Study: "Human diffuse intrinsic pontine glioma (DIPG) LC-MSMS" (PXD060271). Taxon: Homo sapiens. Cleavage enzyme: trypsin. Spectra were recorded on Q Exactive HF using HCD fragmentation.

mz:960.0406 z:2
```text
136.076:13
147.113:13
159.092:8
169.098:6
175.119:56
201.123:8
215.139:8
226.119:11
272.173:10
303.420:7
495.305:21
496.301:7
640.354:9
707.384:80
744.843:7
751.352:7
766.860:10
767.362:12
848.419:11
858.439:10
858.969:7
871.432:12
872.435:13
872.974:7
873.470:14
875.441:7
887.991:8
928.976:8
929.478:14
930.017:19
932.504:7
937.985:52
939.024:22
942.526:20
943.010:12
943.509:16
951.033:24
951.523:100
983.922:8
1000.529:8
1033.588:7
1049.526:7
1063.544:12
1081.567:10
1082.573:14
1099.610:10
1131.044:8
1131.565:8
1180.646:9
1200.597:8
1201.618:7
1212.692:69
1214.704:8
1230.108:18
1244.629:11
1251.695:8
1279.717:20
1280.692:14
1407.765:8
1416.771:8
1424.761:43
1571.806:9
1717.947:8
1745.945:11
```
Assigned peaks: y1 = 175.119 | y5 = 640.354 | y8 = 1000.529 | y9 = 1099.610 | y10 = 1212.692 | y12 = 1424.761 | b2 = 226.119 | b4 = 495.305 | b6 = 707.384 | b9 = 1033.588 | b10 = 1180.646 | b11 = 1279.717 | b12 = 1416.771 | b15++ = 872.974 | y9-NH3 = 1082.573 | precursor-H2O++ = 951.033 | precursor-NH3++ = 951.523 | b15++ isotope = 873.470
Peptide candidates:
1) [+57.0215]-APIRPDIVNFVHTNLR, medium, 70%
Neutral mass: 1918.067 Da